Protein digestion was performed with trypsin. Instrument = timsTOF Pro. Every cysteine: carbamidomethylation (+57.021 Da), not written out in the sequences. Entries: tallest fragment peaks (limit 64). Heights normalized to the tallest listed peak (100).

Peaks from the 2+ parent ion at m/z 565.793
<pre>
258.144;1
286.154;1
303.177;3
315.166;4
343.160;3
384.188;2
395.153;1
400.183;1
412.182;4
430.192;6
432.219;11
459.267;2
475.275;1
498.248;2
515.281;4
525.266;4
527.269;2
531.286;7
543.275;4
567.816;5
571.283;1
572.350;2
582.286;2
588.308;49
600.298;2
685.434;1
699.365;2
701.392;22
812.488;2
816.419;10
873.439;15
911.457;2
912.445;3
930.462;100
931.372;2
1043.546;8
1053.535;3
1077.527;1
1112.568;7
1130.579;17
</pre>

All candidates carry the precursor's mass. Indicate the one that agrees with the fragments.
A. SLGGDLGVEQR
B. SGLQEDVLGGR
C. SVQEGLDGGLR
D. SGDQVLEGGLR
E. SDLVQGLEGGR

Choice A (SLGGDLGVEQR). For the b and y ions, the match counts are 15 for A, 3 for B, 3 for C, 3 for D and 5 for E.

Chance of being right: 0.99
Assigned peaks:
ion	m/z
b3	258.144
y2-17	286.154
y2	303.177
b4	315.166
internal LGGD	343.160
b5-18	412.182
b5	430.192
y3	432.219
a6	515.281
b6-18	525.266
y4	531.286
b6	543.275
y5-17	571.283
b7-18	582.286
y5	588.308
b7	600.298
b8	699.365
y6	701.392
y7	816.419
y8	873.439
y9-18	912.445
y9	930.462
y10	1043.546
precursor	1130.579